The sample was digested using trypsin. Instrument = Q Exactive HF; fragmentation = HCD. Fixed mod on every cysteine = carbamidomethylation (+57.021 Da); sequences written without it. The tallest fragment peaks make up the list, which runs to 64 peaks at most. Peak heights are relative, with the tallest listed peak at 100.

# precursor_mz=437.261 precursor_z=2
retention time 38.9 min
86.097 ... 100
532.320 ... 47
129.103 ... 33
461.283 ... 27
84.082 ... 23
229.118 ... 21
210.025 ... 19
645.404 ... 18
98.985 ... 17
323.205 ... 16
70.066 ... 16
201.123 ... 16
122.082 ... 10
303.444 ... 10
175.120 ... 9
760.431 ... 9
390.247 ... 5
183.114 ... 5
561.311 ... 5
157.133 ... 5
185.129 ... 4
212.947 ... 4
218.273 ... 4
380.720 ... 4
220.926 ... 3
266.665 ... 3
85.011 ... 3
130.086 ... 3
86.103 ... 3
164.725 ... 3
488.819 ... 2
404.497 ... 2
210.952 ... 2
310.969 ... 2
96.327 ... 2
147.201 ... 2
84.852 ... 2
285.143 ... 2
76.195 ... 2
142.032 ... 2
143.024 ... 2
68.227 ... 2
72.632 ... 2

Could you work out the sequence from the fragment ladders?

At charge 2+, a precursor m/z of 437.261 gives a neutral mass of 872.507 Da.

y ladder, read from the C-terminal end, beginning with water plus a proton (19.018):
y1 175.120: +156.102 = R
y3 390.247: +215.127 = possibly K + S
y4 461.283: +71.036 = A
y5 532.320: +71.037 = A
y6 645.404: +113.084 = L/I
y7 760.431: +115.027 = D
MH+ minus the last y ion: 113.08 = L/I

These singly charged ions give only part of the sequence: LDLAA<215.127>R. L = Leu or Ile.

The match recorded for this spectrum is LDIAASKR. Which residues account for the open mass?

- SK: calculated 215.127, observed 215.127
Calculated mass 872.508 Da; observed 872.507 Da.

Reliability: very high
Peak identities:
- 86.097: Imm-L/I
- 532.320: y5
- 461.283: y4
- 84.082: Imm-K-NH3
- 229.118: b2
- 645.404: y6
- 323.205: y6++
- 201.123: a2
- 175.120: y1
- 760.431: y7
- 390.247: y3
- 157.133: int IA-CO
- 185.129: int IA
- 380.720: y7++
- 266.665: y5++